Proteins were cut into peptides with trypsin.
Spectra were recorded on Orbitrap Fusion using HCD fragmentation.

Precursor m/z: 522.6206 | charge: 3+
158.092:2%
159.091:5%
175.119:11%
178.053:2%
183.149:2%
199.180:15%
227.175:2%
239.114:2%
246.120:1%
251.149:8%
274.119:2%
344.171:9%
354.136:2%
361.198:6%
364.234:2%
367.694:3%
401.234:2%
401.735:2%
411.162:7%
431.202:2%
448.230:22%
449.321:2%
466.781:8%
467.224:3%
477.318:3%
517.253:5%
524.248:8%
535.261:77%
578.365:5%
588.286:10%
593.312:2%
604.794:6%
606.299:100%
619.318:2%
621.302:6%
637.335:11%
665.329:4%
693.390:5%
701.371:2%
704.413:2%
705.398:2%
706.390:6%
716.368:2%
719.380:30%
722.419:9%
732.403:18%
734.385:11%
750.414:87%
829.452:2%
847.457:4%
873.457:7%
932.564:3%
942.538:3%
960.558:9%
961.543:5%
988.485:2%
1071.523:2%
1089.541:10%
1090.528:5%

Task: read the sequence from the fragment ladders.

For the precursor at m/z 522.6206 in charge state 3+, the neutral mass is 1564.840 Da.

y series (read from the C-terminus; start 19.018, water plus a proton):
y1 175.119: +156.101 = R
y2 361.198: +186.079 = W
y3 448.230: +87.032 = S
y4 535.261: +87.031 = S
y5 606.299: +71.038 = A
y6 719.380: +113.081 = L/I
y8 873.457: +154.077 = a gap that may be G + P (this step gives no order)
y9 988.485: +115.028 = D
y10 1089.541: +101.056 = T
From the final y ion to the full peptide (MH+): 476.31 = an open gap

In the b series, reading runs from the N-terminus and begins at a proton (1.007):
b2 227.175: +226.168 = maybe L/I + L/I
b4 477.318: +250.143 = a gap that may be H + L/I (this step gives no order)
b5 578.365: +101.047 = T
b6 693.390: +115.025 = D
b7 750.414: +57.024 = G
b9 960.558: +210.144 = a gap that may be L/I + P (this step gives no order)

From b 750.414, y 719.380 and the neutral mass: 97.06 = P

These singly charged ions give only part of the sequence: [gap 226.168][gap 250.143]TDGPLASSWR. L stands for leucine or isoleucine, which have the same mass.

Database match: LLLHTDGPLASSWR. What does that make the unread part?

226.168 Da is LL, whose residues add up to 226.168.
250.143 Da is LH, whose residues add up to 250.143.
Whole peptide: calculated 1564.836 Da, measured 1564.840.

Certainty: 0.99
Peak assignments:
* 606.299 = y5+
* 750.414 = b7+
* 535.261 = y4+
* 719.380 = y6+
* 448.230 = y3+
* 732.403 = b7-H2O+
* 199.180 = a2+
* 175.119 = y1+
* 588.286 = y5-H2O+
* 1089.541 = y10+
* 722.419 = a7+
* 344.171 = y2-NH3+
* 960.558 = b9+
* 251.149 = internal-LH
* 873.457 = y8+
* 411.162 = internal-HTDG
* 604.794 = y11-H2O++
* 361.198 = y2+
* 159.091 = immonium W
* 517.253 = y4-H2O+
* 693.390 = b6+
* 578.365 = b5+
* 942.538 = b9-H2O+
* 477.318 = b4+
* 467.224 = internal-LHTD
* 1071.523 = y10-H2O+
* 431.202 = y3-NH3+
* 158.092 = y1-NH3+
* 701.371 = y6-H2O+
* 274.119 = internal-SW
* 239.114 = internal-HT
* 364.234 = internal-LLH
* 227.175 = b2+
* 829.452 = b8-H2O+
* 988.485 = y9+
* 449.321 = a4+